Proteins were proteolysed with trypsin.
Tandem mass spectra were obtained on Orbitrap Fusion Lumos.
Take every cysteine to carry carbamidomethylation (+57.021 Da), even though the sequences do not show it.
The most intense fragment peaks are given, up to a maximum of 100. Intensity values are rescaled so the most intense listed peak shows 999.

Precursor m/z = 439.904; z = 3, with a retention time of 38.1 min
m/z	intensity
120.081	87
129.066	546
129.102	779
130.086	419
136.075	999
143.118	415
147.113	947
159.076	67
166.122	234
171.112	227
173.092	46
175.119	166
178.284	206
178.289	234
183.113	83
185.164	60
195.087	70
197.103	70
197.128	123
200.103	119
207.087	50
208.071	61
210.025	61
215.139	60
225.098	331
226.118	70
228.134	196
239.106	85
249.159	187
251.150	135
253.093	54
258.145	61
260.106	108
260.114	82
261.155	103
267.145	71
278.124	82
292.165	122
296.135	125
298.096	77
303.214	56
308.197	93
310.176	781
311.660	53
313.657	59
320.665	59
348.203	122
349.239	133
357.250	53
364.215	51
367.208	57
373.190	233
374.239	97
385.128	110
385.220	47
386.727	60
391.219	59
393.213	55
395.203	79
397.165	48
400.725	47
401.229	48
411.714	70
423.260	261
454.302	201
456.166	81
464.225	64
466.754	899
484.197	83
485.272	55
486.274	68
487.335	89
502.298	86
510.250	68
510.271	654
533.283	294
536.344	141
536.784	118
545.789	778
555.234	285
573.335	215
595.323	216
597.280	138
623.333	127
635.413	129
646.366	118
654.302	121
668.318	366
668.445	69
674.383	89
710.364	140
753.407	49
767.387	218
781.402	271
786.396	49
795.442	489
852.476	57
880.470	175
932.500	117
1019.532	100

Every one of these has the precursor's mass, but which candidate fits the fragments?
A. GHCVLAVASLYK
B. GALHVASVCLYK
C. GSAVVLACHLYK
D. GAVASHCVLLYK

Candidate D.

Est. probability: 0.99
Ion assignments: 147.11 = y1; 310.18 = y2; 423.26 = y3; 536.34 = y4; 635.41 = y5; 795.44 = y6; 932.50 = y7; 466.75 = y7 2+; 1019.53 = y8; 510.27 = y8 2+; 545.79 = y9 2+; 595.32 = y10 2+; 129.07 = b2; 228.13 = b3; 129.10 = y1-H2O; 130.09 = y1-NH3; 292.17 = y2-H2O; 536.78 = y9-H2O 2+; 143.12 = int AV-CO; 159.08 = int AS; 171.11 = int AV; 197.10 = int SH-CO; 207.09 = int SH-H2O; 225.10 = int SH; 258.15 = int VAS; 260.11 = int CV; 278.12 = int ASH-H2O; 296.14 = int ASH; 298.10 = int HC; 373.19 = int CVL; 385.13 = int SHC; 395.20 = int VASH; 397.17 = int HCV; 456.17 = int ASHC; 484.20 = int SHCV; 486.27 = int CVLL; 510.25 = int HCVL; 136.08 = Imm-Y